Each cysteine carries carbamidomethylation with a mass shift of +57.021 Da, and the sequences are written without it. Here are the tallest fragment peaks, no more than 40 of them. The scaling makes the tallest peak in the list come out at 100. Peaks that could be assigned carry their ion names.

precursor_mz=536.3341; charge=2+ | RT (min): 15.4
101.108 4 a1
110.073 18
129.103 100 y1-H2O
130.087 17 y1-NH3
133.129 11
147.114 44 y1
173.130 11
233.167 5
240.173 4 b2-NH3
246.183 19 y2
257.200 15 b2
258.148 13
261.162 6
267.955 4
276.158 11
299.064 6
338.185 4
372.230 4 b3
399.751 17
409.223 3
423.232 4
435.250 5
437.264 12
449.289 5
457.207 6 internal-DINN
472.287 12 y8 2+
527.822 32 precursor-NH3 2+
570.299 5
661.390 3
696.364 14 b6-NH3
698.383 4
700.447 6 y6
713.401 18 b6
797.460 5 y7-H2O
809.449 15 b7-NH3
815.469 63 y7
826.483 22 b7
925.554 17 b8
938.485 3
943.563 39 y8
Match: KKDINNIVK - 0.99
Formula: C47H86N14O14
Calculated monoisotopic mass: 1070.6448 Da
Precursor error: +8.3 ppm
Matched intensity: 75%
Bond coverage: 6 of 8
Protein match: COP9 signalosome complex subunit 7b (COPS7B, Q9H9Q2)
Taxon: Homo sapiens
Order not shown by the fragments: I4-N6

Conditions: The sample analysed here came from Homo sapiens. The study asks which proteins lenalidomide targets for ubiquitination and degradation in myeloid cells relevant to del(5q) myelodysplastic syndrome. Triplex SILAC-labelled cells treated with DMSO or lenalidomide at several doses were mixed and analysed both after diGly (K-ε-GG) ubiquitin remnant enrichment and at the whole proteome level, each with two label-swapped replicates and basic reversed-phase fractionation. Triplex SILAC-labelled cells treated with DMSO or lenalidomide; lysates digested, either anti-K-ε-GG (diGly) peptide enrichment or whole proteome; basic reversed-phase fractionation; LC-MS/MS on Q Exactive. Protein digestion was performed with trypsin. Ion dissociation was performed by HCD.